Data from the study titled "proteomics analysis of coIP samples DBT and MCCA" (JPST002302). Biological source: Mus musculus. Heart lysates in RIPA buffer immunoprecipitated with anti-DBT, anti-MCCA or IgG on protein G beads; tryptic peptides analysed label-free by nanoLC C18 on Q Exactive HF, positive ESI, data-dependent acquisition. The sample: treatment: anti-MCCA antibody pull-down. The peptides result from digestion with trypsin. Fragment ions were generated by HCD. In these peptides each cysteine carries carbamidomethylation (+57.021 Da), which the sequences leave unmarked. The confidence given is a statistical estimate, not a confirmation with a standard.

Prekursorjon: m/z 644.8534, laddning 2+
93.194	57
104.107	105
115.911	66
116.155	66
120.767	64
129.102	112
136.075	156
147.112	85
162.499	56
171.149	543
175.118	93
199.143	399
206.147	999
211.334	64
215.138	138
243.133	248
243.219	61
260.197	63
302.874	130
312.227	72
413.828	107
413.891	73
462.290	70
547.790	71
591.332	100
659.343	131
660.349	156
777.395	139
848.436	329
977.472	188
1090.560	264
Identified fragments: y1-H2O = 129.10, y1 = 147.11, a2 = 171.15, b2 = 199.14, internal TL = 215.14, internal LE = 243.13, y2 = 260.20, b3 = 312.23, y4 = 462.29, y5 = 591.33, y7 = 777.40, y8 = 848.44, y9 = 977.47, y10 = 1090.56
Candidate sequences:
#1 VVLEAADETTLK	99%
Mods: none
Calculated mass: 1287.6922 Da
Error: +0.0 ppm
Explained intensity: 53%
Cleavages seen: 8 of 11
Protein match: Putative peptidyl-tRNA hydrolase PTRHD1 (Ptrhd1, D3Z4S3)
Location: 81-92
Species: Mus musculus
Neutral mass: 1287.692 Da